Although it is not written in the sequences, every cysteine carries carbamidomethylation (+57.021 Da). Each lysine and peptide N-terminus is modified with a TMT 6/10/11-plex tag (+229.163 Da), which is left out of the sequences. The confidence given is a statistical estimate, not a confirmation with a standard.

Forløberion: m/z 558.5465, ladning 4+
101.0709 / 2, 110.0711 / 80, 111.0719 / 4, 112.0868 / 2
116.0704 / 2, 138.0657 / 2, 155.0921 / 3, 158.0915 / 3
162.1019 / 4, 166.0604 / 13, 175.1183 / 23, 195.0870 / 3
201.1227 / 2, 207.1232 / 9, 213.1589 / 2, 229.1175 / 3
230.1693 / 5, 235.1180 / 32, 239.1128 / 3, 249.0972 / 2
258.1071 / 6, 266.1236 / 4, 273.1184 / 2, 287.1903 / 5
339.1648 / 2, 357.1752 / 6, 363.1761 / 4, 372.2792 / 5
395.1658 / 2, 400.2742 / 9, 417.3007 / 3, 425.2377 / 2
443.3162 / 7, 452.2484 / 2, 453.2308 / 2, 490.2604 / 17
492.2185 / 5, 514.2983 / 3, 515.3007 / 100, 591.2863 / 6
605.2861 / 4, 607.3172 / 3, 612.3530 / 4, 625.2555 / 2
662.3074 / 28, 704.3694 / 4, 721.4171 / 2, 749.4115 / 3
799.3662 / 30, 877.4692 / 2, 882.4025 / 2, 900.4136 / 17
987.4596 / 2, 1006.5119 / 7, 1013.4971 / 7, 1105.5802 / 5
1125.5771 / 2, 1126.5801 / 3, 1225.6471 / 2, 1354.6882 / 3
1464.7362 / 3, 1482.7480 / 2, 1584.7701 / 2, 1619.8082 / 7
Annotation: 175.1183 y1 +R, 490.2604 y4 +SLD, 605.2861 y5 +D, 662.3074 y6 +G, 799.3662 y7 +H, 900.4136 y8 +T, 1013.4971 y9 +L, 1126.5801 y10 +L, 1225.6471 y11 +V, 1354.6882 y12 +E, 1482.7480 y13 +Q, 1619.8082 y14 +H, 287.1903 b1 +G, 400.2742 b2 +L, 515.3007 b3 +D, 612.3530 b4 +P, 749.4115 b5 +H, 877.4692 b6 +Q, 1006.5119 b7 +E, 1105.5802 b8 +V, 158.0915 y1-NH3, 273.1184 y2-NH3, 882.4025 y8-H2O, 1464.7362 y13-H2O, 372.2792 a2, 721.4171 a5, 195.0870 int. HG, 201.1227 int. SL, 207.1232 int. PH-CO, 213.1589 int. VL, 229.1175 int. LD, 235.1180 int. PH, 239.1128 int. TH, 258.1071 int. QE, 266.1236 int. HQ, 339.1648 int. QEV-H2O, 357.1752 int. QEV, 363.1761 int. PHQ, 395.1658 int. HQE, 492.2185 int. PHQE, 591.2863 int. PHQEV, 704.3694 int. PHQEVL, 101.0709 Q immonium, 110.0711 H immonium, 112.0868 R-NH3 immonium, 230.1693 cleaved tag
Sequence: GLDPHQEVLLTHGDSLDR
Assignment confidence: 99%
Also possible: none
Mods: only the fixed ones
Formula: C93[13C]4H156N27[15N]O32
Calculated monoisotopic mass: 2230.1545 Da
Mass error: +1.1 ppm
Cleavages seen: 15 of 17
Protein: GMP synthase (glutamine-hydrolyzing) (NEMVEDRAFT_v1g191624, A7SNA7)
Protein positions: 150-167

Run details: Sampled organism(s): Nematostella vectensis. The sample: material: decellularized mesoglea (extracellular matrix). Digestion protease: trypsin. MS instrument: Q Exactive.